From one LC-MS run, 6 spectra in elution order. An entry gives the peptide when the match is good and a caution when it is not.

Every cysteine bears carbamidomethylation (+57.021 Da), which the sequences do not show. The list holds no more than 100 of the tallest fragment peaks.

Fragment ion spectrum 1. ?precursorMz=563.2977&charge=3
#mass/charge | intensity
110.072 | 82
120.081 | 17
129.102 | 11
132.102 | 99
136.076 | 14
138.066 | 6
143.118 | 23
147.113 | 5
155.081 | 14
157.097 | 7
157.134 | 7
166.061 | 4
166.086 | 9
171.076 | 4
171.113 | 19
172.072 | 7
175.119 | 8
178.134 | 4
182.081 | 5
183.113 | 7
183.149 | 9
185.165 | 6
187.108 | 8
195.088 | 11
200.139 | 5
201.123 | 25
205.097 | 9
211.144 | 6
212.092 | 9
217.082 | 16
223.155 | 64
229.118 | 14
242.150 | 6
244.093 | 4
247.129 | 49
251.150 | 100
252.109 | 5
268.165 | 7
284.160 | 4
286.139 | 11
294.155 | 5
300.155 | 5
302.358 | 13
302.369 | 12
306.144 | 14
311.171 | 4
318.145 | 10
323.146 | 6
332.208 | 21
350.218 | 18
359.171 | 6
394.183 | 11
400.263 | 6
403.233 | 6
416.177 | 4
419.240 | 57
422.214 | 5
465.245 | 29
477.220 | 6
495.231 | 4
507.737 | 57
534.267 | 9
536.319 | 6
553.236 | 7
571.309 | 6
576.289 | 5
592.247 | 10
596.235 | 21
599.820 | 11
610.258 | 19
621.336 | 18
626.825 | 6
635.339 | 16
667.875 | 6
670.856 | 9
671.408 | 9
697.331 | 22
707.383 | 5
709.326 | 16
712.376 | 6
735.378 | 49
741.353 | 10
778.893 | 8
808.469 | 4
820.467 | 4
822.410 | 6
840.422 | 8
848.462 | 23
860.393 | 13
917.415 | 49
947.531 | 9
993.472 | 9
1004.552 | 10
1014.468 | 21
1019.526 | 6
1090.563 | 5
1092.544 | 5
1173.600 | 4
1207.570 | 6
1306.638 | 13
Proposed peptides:
* HLVDVGNLVGHGAATDL (0.99)
Modifications: none
Mass error: +1.4 ppm
Cleavage: one end was not made by the enzyme
Stretches of unproven order: H1-L2, V5-G6
Fragment annotation: b2 at 251.15, y1 at 132.10, immonium H at 110.07, a2 at 223.16, y2 at 247.13, b7 at 735.38, b4 at 465.25, b8 at 848.46, b3-H2O at 332.21, b3 at 350.22, b6 at 621.34, b13++ at 635.34, TD internal at 217.08, y2-H2O at 229.12, VG-CO internal at 129.10, GH internal at 195.09, b12++ at 599.82, y8 at 741.35, b10 at 1004.55, b14++ at 670.86, b9 at 947.53, y9 at 840.42, b16++ at 778.89, GN internal at 172.07, VG internal at 157.10, GHGA internal at 323.15, y9-H2O at 822.41, b11++ at 571.31, b13-NH3++ at 626.83, b15-H2O++ at 712.38, GHG internal at 252.11, VGH internal at 294.16, a7 at 707.38, b6++ at 311.17, a8 at 820.47

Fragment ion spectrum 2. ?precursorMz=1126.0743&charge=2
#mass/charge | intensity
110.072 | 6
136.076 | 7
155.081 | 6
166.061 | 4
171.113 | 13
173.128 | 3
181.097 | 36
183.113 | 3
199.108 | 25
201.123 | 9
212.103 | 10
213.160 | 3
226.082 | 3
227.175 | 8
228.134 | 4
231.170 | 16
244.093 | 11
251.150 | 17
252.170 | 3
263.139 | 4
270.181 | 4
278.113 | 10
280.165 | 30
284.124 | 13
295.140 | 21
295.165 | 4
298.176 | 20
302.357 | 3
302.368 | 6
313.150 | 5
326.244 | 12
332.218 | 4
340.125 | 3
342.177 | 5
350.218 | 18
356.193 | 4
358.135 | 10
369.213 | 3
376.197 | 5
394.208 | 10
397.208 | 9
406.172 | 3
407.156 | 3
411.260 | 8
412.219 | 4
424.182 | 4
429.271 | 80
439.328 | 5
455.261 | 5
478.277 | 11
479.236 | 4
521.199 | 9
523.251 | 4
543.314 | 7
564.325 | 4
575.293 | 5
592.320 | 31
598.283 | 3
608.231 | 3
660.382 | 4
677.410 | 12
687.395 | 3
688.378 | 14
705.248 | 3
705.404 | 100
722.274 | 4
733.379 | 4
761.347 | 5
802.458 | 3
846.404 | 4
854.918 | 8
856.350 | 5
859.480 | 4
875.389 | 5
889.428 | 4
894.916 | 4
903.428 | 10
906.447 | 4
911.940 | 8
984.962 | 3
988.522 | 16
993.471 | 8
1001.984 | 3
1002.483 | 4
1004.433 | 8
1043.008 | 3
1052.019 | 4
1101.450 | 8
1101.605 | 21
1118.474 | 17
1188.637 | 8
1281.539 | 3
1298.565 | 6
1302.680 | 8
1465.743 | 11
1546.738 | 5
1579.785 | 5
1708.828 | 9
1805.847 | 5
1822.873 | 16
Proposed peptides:
* IHVQNLPGELSNYNENPTVL (0.99)
Modifications: none
Mass error: +2.7 ppm
Protein: chitinase (JBJ86_13710, A0AAN5PK09)
Organism: Legionella pneumophila
Cleavage: one end was not made by the enzyme
Stretches of unproven order: I1-H2, V19-L20
Fragment annotation: b6 at 705.40, y4 at 429.27, PT-H2O internal at 181.10, b5 at 592.32, PTV-H2O internal at 280.17, PT internal at 199.11, NPT-H2O internal at 295.14, b10 at 1101.61, PTV internal at 298.18, b3 at 350.22, b2 at 251.15, b9 at 988.52, y2 at 231.17, b16 at 1822.87, b6-NH3 at 688.38, PGE internal at 284.12, PT-CO internal at 171.11, a6 at 677.41, b13 at 1465.74, NE internal at 244.09, b4 at 478.28, NEN internal at 358.14, NY internal at 278.11, b16-NH3++ at 903.43, NP internal at 212.10, LPGE internal at 397.21, b15 at 1708.83, NYNE internal at 521.20, LS internal at 201.12, b16++ at 911.94, b12 at 1302.68, b15++ at 854.92, b11 at 1188.64, y4-H2O at 411.26, y5 at 543.31, immonium Y at 136.08, immonium H at 110.07, PG internal at 155.08, NPT internal at 313.15, VQN internal at 342.18, VQNL internal at 455.26, b14 at 1579.79, b16-NH3 at 1805.85, b5-NH3 at 575.29, y14 at 1546.74, b18-NH3++ at 1002.48, b19-NH3++ at 1052.02, NPTV internal at 412.22, VQ internal at 228.13, QNL internal at 356.19, y3 at 332.22, b13++ at 733.38, b15-NH3++ at 846.40, b8 at 859.48, a5 at 564.33, HVQN internal at 479.24, LS-H2O internal at 183.11, b6-H2O at 687.40, y2-H2O at 213.16, b7 at 802.46, PGELSN internal at 598.28, LS-CO internal at 173.13, NE-H2O internal at 226.08, NEN-H2O internal at 340.13, YNE internal at 407.16, b18-H2O++ at 1001.98

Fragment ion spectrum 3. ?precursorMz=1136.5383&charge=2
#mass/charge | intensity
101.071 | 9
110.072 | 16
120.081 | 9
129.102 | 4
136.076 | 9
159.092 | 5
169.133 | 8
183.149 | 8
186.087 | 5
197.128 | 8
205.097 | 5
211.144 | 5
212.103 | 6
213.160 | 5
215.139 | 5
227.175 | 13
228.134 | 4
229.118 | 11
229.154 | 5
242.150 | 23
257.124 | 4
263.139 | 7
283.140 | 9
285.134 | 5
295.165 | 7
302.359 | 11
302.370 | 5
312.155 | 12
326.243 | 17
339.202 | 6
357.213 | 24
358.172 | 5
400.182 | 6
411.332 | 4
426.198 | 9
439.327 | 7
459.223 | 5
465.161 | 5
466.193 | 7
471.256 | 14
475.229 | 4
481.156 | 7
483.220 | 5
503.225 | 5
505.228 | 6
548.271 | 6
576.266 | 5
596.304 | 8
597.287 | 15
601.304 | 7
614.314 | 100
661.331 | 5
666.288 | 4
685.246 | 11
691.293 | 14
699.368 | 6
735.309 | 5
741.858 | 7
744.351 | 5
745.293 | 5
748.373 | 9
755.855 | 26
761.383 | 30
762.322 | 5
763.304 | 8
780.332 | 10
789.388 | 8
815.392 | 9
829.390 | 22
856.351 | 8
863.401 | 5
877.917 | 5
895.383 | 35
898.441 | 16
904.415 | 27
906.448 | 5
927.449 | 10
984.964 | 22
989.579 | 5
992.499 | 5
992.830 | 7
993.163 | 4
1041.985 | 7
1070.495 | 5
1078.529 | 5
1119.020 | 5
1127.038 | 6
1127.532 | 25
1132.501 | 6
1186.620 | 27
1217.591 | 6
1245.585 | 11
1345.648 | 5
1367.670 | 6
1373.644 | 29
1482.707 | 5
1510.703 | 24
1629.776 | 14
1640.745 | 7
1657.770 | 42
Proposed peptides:
* DRELFQDNNLQHFPVDNGL at M+1 (0.90)
Modifications: none
Stretches of unproven order: R2-F5
Fragment annotation: y6 at 614.31, b13 at 1657.77, y7 at 761.38, b11 at 1373.64, b7 at 904.42, b12++ at 755.86, p-NH3++ at 1127.53, b12 at 1510.70, LQ internal at 242.15, b16++ at 984.96, b13++ at 829.39, y8 at 898.44, immonium H at 110.07, y6-NH3 at 597.29, a13 at 1629.78, PVD internal at 312.16, b10 at 1245.59, b15++ at 927.45, immonium F at 120.08, immonium Q at 101.07, PVDN internal at 426.20, PV internal at 197.13, y6-H2O at 596.30, b6 at 789.39, PV-CO internal at 169.13, b13-NH3 at 1640.75, y13++ at 741.86, b17++ at 1041.99, y4-H2O at 400.18, p-H2O++ at 1127.04, y12 at 1367.67, a10 at 1217.59, b9 at 1132.50, FPVD internal at 459.22, b14++ at 877.92, b18++ at 1070.50, y13 at 1482.71, HF internal at 285.13, y18++ at 1078.53, y7-NH3 at 744.35, b5 at 661.33, PVDNG internal at 483.22, a11 at 1345.65, NL internal at 228.13

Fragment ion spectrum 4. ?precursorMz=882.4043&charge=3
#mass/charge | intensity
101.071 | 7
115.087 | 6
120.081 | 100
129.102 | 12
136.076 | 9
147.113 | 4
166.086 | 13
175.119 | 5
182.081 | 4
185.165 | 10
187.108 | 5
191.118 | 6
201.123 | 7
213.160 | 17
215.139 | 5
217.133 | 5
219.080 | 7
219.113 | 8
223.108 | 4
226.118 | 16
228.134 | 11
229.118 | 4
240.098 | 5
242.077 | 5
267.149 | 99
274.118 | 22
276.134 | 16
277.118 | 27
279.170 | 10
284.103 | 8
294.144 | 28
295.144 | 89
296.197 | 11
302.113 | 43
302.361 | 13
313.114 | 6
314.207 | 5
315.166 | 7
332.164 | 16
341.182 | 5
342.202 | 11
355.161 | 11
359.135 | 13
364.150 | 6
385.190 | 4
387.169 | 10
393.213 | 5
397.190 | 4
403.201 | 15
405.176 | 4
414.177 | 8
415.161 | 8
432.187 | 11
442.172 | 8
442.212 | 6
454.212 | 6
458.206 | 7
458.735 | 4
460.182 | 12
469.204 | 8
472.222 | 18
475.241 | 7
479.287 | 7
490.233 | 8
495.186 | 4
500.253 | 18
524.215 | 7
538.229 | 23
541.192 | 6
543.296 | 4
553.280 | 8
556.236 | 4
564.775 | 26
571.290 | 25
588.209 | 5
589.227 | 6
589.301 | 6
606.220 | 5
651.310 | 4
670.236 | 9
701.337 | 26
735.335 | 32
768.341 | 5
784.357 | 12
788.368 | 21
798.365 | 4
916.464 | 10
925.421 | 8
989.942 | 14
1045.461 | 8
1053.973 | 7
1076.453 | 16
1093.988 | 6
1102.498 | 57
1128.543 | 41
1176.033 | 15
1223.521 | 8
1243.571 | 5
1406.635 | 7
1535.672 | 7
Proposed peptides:
* FFFPQENSIEYDPDKSPEWNR (0.99)
Modifications: none
Mass error: +1.5 ppm
Cleavage: one end was not made by the enzyme
Stretches of unproven order: N7-I9, P13-D14, P17-E18, W19-N20
Fragment annotation: immonium F at 120.08, a2 at 267.15, b2 at 295.14, y18++ at 1102.50, y9 at 1128.54, y18+++ at 735.34, y5 at 701.34, y9++ at 564.78, y6 at 788.37, PQ internal at 226.12, y19++ at 1176.03, y16++ at 989.94, y19+++ at 784.36, PQE internal at 355.16, y7 at 916.46, immonium Y at 136.08, y15++ at 925.42, PQEN internal at 469.20, y17-NH3++ at 1045.46, y12 at 1535.67, y3 at 475.24, SI internal at 201.12, y17++ at 1053.97, immonium Q at 101.07, y11 at 1406.64, NSI internal at 315.17, b3 at 442.21, y18-NH3++ at 1093.99, y10 at 1243.57, PDK internal at 341.18, y1 at 175.12, y12++ at 768.34, PQENS internal at 556.24, y7++ at 458.74

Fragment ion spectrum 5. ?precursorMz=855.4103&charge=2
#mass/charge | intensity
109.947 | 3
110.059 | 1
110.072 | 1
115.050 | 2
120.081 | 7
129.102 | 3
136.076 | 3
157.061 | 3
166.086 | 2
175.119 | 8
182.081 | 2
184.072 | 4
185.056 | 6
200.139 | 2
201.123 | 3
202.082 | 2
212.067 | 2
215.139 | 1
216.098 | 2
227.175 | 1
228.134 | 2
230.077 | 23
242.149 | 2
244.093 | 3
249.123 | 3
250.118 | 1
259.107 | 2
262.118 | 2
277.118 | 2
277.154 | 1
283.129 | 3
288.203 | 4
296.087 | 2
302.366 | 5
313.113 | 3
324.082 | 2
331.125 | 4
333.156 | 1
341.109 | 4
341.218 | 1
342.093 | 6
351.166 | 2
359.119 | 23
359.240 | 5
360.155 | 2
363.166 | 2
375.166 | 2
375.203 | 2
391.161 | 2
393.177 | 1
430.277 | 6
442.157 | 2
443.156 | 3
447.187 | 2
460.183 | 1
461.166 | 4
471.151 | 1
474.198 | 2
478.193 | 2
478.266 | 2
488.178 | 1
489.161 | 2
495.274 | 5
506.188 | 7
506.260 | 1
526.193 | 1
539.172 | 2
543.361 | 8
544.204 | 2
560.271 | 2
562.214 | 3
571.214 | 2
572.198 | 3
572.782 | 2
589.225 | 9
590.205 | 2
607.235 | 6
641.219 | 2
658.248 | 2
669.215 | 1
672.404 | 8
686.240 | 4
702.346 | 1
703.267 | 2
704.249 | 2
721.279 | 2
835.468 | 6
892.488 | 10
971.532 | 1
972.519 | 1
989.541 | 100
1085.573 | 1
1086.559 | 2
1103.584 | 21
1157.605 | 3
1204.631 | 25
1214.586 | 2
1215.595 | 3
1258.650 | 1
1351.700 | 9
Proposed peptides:
* NN(+0.98)EFTNPGYELAALR (0.80)
* N(+0.98)NEFTNPGYELAALR (0.20)
Fragment annotation (best match): y9 at 989.54, y11 at 1204.63, b3 at 359.12, b2 at 230.08, y10 at 1103.58, y8 at 892.49, y12 at 1351.70, b5-H2O at 589.23, y1 at 175.12, y6 at 672.40, y5 at 543.36, immonium F at 120.08, b4 at 506.19, b3-NH3 at 342.09, b5 at 607.24, y4 at 430.28, y7 at 835.47, y3 at 359.24, y9++ at 495.27, a3 at 331.13, b3-H2O at 341.11, y2 at 288.20, immonium Y at 136.08, FT internal at 249.12, a4 at 478.19, b6-H2O at 703.27, TN internal at 216.10, a2 at 202.08, EF internal at 277.12, b2-H2O at 212.07, b6-NH3 at 704.25, b4-NH3 at 489.16, b5-NH3 at 590.21, PGYE internal at 447.19, y10-NH3 at 1086.56, EF-H2O internal at 259.11, b6 at 721.28, FTN internal at 363.17, PGYEL internal at 560.27, y9-H2O at 971.53, b4-H2O at 488.18, y10-H2O at 1085.57, y9-NH3 at 972.52

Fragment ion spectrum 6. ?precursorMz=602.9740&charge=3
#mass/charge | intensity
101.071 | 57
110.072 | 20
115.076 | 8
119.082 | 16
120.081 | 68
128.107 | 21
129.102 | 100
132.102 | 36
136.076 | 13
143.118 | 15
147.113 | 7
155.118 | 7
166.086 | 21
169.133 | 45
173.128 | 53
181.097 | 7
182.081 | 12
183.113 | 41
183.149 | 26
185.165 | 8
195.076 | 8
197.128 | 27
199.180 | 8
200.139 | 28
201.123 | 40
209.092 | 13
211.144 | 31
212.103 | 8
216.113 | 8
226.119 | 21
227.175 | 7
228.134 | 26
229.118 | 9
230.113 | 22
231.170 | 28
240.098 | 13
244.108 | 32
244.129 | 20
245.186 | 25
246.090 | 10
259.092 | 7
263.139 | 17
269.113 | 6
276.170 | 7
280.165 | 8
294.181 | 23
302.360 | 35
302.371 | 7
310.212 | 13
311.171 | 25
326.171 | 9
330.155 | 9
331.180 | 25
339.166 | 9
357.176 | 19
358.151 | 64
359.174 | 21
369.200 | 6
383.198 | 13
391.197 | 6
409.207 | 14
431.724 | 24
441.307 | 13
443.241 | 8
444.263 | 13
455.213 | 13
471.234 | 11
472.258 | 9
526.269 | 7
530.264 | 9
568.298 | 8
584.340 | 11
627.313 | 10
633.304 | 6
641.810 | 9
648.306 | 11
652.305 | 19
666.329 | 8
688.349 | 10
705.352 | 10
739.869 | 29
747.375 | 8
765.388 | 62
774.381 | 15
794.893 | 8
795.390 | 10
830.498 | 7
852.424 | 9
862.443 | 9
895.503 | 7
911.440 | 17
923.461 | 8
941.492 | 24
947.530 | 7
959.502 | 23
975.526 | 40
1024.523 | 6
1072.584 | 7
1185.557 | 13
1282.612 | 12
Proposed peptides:
* VTQPVEELHFAFDKF (0.99)
Modifications: none
Mass error: +0.7 ppm
Cleavage: one end was not made by the enzyme
Stretches of unproven order: V1-T2, P4-V5, A11-F12
Fragment annotation: immonium F at 120.08, immonium Q at 101.07, a2 at 173.13, b2-H2O at 183.11, b2 at 201.12, y12++ at 739.87, b3-H2O at 311.17, y2 at 294.18, y1 at 166.09, immonium H at 110.07, y7 at 911.44, y6 at 774.38, y3 at 409.21, PVEE internal at 455.21, y10 at 1282.61, y5 at 627.31, PVEELH internal at 705.35, y13-NH3++ at 795.39, PVE internal at 326.17, y10++ at 641.81, y13-H2O++ at 794.89, PVEEL internal at 568.30, y2-H2O at 276.17, y3-H2O at 391.20, y8 at 1024.52

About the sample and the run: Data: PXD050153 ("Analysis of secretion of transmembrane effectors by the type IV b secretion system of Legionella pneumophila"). The material is from Legionella pneumophila. Proteins were proteolysed with trypsin. Acquired on Q Exactive with HCD.